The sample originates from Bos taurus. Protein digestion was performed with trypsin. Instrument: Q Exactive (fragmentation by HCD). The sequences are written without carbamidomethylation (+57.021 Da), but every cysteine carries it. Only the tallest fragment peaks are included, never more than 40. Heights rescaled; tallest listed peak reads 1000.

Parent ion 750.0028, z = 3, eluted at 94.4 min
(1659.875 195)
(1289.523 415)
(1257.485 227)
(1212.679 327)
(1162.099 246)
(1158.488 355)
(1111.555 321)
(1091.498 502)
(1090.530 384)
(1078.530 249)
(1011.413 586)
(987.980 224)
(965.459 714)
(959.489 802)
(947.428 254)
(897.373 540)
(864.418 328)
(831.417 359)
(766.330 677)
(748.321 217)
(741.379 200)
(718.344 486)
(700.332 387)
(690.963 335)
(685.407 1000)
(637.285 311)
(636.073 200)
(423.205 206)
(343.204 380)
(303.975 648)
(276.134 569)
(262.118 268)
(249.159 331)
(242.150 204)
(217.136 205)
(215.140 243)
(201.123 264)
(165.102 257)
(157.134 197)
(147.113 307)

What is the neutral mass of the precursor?
A neutral mass of 2246.987 Da follows from (m/z − 1.00728) × 3.

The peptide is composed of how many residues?
Peptide length = 18 residues.

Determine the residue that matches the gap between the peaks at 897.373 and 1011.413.
The distance between the peaks is 114.040, which fits the residue mass of asparagine (N), 114.043.

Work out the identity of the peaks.
147.113 y1; 637.285 y5; 766.330 y6; 897.373 y7; 1011.413 y8; 1158.488 y9; 1289.523 y10; 718.344 b6; 959.489 b8; 1090.530 b9; 748.321 y6-H2O; 700.332 b6-H2O

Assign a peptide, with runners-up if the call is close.
KMEDLTLQMFNMEDDM(ox)LK
Match confidence: firm
Competing matches: none in contention

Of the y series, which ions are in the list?
y1, y5, y6, y7, y8, y9 and y10.